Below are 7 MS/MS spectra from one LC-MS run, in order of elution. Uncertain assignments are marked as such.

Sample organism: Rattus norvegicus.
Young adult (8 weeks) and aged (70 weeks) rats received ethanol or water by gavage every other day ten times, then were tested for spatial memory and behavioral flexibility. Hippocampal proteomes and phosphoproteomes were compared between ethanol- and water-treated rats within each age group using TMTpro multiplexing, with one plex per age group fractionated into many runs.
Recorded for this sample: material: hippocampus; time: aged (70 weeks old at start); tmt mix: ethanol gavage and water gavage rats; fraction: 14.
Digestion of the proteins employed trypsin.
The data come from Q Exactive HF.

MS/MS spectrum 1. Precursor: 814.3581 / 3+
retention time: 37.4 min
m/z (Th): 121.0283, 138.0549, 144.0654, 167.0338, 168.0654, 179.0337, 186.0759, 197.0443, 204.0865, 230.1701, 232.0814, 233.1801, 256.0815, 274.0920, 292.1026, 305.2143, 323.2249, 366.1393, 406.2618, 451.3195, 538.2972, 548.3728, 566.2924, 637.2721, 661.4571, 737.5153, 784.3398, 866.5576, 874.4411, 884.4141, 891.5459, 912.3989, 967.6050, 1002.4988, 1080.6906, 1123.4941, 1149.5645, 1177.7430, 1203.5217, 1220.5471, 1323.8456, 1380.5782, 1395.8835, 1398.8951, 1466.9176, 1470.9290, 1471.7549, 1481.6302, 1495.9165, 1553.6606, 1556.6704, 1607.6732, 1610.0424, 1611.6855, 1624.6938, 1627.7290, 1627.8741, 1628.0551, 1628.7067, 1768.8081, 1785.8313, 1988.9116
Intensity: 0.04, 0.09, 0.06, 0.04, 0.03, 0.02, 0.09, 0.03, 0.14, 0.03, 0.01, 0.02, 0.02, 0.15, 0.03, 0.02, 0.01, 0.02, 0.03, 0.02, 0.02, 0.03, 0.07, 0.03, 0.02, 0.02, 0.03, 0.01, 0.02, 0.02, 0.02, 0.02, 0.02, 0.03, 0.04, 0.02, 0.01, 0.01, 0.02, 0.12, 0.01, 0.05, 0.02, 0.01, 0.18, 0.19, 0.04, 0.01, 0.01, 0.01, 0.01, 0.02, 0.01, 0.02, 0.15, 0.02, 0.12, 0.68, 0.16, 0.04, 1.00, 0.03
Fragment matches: no assignments
Best match: no peptide assigned

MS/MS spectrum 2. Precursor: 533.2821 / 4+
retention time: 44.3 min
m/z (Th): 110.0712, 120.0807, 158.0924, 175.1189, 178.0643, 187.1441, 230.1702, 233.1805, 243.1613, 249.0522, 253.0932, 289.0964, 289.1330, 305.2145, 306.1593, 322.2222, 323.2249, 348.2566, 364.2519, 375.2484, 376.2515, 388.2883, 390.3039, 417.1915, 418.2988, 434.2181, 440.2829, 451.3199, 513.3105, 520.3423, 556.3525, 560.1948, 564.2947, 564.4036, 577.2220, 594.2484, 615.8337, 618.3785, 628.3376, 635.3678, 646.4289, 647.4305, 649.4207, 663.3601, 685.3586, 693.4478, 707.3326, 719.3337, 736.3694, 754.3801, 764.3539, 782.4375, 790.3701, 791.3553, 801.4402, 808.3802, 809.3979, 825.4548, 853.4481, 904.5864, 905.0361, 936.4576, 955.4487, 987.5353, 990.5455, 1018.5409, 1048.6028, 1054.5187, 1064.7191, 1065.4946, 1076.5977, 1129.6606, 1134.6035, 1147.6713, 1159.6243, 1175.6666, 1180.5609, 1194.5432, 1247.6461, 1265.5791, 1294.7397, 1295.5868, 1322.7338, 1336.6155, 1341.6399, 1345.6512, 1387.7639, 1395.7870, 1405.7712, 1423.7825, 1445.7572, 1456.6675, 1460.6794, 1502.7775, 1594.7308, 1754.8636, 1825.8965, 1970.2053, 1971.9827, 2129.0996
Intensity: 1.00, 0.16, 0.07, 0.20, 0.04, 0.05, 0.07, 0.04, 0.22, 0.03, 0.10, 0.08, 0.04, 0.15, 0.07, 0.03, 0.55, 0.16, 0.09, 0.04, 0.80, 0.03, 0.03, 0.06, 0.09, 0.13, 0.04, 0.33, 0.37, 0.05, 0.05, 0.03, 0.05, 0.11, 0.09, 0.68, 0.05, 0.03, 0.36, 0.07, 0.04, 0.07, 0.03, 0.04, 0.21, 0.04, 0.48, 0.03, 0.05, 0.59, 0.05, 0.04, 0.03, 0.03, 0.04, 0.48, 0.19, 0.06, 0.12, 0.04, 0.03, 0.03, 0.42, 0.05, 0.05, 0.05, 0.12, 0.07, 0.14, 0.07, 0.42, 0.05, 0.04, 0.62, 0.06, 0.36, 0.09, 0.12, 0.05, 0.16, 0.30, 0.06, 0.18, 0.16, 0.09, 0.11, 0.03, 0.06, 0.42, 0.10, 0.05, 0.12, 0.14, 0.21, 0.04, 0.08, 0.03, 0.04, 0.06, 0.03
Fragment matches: no assignments
Best match: unidentified

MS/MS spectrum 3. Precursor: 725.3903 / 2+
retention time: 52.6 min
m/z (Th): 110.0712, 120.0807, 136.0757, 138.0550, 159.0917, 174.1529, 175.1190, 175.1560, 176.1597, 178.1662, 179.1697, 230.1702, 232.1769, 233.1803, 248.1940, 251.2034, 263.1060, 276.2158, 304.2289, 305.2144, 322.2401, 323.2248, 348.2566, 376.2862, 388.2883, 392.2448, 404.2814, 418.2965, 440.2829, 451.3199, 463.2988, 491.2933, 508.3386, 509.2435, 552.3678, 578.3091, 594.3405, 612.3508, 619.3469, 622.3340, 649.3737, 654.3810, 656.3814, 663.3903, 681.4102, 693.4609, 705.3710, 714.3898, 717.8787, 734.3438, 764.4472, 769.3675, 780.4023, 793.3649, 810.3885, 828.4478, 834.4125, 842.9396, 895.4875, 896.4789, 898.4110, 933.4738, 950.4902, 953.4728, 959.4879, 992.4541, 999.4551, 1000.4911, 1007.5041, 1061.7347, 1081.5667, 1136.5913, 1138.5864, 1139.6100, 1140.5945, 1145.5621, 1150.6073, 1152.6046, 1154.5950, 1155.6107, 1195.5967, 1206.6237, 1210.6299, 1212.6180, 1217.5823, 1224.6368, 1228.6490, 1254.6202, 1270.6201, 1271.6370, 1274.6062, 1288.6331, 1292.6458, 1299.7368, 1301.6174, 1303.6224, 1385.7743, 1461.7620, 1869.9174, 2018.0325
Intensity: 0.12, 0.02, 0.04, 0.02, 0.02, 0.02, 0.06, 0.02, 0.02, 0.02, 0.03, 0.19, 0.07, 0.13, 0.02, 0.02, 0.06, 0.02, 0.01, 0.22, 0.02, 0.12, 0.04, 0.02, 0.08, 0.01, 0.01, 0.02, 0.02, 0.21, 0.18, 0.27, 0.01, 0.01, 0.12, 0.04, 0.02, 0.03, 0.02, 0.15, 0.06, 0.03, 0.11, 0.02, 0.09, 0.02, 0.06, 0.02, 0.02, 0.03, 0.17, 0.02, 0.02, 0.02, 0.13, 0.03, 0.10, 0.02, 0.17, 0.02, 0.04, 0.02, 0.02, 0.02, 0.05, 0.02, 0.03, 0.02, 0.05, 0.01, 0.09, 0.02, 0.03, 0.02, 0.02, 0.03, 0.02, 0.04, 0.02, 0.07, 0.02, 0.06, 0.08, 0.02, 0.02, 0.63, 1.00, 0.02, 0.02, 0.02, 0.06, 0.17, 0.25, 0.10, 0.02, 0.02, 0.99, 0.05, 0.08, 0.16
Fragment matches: no assignments
Best match: no reliable match

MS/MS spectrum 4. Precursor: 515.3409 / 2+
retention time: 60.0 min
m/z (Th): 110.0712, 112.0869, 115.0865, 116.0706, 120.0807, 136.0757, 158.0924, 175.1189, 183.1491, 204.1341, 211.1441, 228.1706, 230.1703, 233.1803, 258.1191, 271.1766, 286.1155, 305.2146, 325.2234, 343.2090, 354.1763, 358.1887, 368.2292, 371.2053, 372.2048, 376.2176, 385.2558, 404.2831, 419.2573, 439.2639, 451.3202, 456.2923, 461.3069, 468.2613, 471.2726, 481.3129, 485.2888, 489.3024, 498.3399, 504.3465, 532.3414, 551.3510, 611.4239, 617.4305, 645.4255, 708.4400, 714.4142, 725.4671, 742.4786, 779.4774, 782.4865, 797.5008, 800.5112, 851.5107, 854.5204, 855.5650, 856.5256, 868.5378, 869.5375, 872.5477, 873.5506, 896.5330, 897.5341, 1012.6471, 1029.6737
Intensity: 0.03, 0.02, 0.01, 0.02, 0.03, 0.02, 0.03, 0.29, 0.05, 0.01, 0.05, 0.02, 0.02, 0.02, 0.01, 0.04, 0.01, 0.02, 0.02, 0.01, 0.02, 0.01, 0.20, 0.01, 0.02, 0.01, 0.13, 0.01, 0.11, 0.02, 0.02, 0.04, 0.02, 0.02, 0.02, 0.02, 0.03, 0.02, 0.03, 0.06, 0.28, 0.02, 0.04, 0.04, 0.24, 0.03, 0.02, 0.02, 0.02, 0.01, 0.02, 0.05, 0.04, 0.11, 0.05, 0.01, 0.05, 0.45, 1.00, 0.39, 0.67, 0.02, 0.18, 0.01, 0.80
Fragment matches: y1 +R 175.1189, y3 +PI 385.2558, y4 +I 498.3399, b3 +[TMTpro]-GAV 532.3414, b4 +I 645.4255, b5 +P 742.4786, b6 +I 855.5650, y1-NH3 158.0924, y2-NH3 271.1766, y3-NH3 368.2292, y4-NH3 481.3129, a3 504.3465, a4 617.4305, precursor 1029.6737, Imm-R-NH3 112.0869, cleaved tag 305.2146
Best match: [TMTpro]-GAVIPIR
How sure: doubtful

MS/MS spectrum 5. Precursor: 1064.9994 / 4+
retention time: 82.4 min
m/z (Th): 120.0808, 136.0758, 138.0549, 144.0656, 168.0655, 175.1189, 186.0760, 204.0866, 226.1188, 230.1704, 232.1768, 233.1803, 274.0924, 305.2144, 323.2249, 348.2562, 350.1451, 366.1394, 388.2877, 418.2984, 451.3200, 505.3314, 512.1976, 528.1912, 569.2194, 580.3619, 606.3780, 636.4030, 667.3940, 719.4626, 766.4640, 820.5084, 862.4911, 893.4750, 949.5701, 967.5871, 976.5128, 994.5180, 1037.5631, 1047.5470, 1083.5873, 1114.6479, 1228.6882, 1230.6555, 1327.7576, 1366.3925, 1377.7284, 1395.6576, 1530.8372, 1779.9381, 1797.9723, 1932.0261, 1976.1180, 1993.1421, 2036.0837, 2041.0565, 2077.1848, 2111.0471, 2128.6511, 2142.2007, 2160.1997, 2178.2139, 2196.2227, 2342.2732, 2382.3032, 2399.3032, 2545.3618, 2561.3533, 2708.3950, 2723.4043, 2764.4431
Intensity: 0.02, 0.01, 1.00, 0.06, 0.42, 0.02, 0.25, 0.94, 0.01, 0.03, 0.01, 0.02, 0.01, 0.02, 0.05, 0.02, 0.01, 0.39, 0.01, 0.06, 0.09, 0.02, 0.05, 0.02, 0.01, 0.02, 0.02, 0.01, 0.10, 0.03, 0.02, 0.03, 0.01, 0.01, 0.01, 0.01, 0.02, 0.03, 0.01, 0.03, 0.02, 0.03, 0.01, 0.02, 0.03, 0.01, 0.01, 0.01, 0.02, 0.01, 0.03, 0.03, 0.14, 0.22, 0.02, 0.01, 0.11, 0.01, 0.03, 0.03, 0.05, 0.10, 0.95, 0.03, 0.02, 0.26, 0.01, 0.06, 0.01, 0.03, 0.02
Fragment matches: no assignments
Best match: no confident match

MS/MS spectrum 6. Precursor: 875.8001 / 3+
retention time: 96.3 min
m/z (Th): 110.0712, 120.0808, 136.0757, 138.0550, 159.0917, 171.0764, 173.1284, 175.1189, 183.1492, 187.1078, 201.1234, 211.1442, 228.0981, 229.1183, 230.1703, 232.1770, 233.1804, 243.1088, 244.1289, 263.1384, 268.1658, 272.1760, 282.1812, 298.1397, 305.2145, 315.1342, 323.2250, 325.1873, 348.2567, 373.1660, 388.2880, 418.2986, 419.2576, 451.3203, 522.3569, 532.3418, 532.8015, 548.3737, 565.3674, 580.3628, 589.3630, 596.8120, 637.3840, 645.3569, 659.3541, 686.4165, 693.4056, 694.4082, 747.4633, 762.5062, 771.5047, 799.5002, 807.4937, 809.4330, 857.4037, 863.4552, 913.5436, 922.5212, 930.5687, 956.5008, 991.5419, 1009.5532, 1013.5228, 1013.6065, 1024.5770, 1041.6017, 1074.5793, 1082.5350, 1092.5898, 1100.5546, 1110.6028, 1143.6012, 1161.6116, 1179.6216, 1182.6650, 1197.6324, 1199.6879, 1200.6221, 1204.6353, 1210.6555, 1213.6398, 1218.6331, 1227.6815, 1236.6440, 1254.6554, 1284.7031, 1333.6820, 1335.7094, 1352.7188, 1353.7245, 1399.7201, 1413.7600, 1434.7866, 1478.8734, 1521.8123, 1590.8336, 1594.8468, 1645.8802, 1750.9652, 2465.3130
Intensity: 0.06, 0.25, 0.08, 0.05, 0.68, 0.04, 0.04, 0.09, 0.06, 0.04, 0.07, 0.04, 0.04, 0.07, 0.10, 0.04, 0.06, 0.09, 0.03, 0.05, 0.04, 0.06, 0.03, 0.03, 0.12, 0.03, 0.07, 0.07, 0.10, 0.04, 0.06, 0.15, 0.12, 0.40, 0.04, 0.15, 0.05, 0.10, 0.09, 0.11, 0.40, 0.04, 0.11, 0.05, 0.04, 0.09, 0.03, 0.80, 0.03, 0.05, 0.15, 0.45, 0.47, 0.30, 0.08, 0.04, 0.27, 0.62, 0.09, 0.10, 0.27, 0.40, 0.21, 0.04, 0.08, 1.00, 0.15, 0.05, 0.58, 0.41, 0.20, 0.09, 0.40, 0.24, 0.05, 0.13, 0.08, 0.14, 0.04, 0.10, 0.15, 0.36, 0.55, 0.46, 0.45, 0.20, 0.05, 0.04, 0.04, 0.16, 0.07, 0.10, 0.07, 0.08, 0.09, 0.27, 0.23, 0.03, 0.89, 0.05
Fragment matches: no assignments
Best match: unidentified

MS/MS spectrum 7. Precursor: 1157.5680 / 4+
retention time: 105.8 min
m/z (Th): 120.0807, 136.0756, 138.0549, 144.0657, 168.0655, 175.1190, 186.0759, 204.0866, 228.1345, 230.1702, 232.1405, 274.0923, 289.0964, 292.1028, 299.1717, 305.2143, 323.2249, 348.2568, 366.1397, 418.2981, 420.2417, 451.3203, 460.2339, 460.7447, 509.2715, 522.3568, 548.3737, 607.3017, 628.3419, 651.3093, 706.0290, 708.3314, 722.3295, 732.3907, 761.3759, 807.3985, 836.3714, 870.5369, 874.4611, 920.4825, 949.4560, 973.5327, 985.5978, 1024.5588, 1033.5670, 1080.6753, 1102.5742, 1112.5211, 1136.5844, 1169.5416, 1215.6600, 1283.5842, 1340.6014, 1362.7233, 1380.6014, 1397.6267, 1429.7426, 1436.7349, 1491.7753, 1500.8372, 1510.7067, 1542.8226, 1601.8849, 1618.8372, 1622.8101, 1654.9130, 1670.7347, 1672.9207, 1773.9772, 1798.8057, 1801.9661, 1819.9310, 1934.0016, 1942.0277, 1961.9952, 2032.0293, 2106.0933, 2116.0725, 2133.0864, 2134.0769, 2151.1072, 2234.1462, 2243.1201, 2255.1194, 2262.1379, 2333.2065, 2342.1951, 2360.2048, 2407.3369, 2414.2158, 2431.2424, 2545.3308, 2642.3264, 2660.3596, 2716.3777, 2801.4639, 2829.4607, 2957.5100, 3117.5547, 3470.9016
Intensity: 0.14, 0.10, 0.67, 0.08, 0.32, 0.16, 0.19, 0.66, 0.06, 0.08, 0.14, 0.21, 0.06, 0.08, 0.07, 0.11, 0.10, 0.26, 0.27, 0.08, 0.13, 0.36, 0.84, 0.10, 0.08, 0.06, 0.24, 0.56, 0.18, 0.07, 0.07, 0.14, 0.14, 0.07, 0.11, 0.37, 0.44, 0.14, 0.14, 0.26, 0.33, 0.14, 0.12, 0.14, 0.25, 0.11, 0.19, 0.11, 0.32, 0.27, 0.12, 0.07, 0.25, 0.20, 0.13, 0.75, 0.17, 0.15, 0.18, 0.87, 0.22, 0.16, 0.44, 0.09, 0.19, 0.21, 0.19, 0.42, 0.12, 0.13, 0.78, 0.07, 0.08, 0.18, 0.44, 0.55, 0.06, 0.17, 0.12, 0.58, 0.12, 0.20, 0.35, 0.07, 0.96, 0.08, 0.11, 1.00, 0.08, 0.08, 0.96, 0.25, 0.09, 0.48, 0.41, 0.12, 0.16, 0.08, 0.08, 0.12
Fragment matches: no assignments
Best match: not identified